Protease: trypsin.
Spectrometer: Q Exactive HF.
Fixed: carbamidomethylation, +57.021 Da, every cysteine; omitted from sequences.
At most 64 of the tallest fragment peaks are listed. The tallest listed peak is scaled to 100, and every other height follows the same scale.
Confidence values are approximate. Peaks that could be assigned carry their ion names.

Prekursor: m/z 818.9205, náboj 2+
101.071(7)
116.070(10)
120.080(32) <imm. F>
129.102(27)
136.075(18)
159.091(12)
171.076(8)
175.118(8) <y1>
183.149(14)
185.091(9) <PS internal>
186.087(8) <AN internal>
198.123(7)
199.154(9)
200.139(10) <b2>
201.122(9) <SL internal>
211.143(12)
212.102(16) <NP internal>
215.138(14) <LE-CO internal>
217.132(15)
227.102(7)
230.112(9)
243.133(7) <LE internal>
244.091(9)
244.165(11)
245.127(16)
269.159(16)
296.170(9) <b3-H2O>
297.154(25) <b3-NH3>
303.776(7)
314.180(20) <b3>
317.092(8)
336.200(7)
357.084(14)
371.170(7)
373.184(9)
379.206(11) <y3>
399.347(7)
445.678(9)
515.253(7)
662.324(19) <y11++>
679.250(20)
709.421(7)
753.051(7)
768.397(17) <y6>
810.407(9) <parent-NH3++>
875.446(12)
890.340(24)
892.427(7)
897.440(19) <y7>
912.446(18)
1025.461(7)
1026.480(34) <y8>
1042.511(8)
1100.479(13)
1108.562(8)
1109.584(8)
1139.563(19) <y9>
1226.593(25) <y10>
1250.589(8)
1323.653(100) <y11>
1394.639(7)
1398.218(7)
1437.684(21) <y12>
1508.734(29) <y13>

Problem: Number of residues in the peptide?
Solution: The peptide is 14 residues long.

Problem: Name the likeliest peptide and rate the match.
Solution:
- KANPSLEEFIEGFR (99%)

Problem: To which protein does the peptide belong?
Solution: Myosin-2 essential light chain-like (LOC116297489, A0A6P8I212, Actinia tenebrosa), residues 76 to 89.